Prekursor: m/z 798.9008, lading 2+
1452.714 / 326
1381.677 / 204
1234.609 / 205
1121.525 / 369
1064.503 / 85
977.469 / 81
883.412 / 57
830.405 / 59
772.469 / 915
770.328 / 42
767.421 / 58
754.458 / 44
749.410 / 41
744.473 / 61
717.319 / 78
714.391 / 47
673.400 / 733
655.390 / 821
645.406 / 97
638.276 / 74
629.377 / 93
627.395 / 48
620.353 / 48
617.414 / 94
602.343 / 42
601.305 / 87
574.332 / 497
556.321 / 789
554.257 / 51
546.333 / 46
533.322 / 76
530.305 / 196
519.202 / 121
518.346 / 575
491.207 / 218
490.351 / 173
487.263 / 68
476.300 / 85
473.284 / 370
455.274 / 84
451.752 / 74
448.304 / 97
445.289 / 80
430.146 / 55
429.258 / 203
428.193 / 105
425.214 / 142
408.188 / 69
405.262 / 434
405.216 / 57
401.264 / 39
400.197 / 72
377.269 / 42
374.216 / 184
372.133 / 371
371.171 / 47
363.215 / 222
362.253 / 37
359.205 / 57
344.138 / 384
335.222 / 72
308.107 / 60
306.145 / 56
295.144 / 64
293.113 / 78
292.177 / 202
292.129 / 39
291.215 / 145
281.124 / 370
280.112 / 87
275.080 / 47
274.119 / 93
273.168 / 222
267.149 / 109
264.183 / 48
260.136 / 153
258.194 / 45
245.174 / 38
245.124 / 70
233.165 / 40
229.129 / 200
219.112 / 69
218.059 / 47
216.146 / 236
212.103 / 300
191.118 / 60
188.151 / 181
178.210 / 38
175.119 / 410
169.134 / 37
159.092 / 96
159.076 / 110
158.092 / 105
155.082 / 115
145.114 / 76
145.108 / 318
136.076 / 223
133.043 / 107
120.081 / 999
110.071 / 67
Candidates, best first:
  (itraq4)-DVQNILMYWDR (good)
PTMs: an iTRAQ 4-plex tag on the N-terminus; Molecular formula: C69[13C]3H109N18[15N]O20S; Monoisotopic mass: 1595.7888 Da; Explained intensity: 10%; Cleavages seen: 7 of 10; Source protein: Hydrocephalus-inducing protein (Hydin, Q80W93); Stretches of unproven order: M7-D10
Ion assignments:
- 136.076: Imm-Y
- 145.108: cleaved tag
- 158.092: y1-NH3
- 159.092: Imm-W
- 175.119: y1
- 260.136: b1
- 359.205: b2
- 487.263: b3
- 601.305: b4
- 714.391: b5
- 770.328: y5
- 883.412: y6

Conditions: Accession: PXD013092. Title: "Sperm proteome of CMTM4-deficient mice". The sample comes from Mus musculus. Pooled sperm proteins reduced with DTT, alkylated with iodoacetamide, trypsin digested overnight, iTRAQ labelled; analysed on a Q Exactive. Sample conditions: material: sperm; itraq mix: Cmtm4 knockout and wild type. The protein sample was treated with trypsin for digestion. MS used: Q Exactive.